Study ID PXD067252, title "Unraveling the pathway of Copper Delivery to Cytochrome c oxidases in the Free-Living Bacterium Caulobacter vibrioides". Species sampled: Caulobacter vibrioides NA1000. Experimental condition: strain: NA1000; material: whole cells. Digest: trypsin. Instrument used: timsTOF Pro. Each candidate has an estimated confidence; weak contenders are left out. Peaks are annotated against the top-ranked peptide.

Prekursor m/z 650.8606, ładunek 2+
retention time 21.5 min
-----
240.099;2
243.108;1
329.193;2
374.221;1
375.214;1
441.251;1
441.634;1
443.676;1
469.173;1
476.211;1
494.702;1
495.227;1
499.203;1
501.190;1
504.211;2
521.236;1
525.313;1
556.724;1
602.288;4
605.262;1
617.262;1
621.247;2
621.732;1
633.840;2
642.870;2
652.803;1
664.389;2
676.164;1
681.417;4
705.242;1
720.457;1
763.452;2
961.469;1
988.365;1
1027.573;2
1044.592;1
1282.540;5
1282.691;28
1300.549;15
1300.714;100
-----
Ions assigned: 240.10 [b2-17] | 329.19 [y3] | 504.21 [b4-17] | 521.24 [b4] | 602.29 [b5-18] | 664.39 [y6-17] | 681.42 [y6] | 763.45 [y7-17] | 1027.57 [y9-17] | 1044.59 [y9] | 1300.71 [p]
Peptide: QQTYVPVRPGR
Probability correct: 90%
Modifications: none; Elemental formula: C57H93N19O16; Calculated mass: 1299.7048 Da; Mass error: +1.4 ppm; From protein: CHASE2 membrane receptor (CCNA_00635, A0A0H3C5X1); Position in protein: 88-98; Residues the ladder does not order: T3-Y4, P6-R8, P9-R11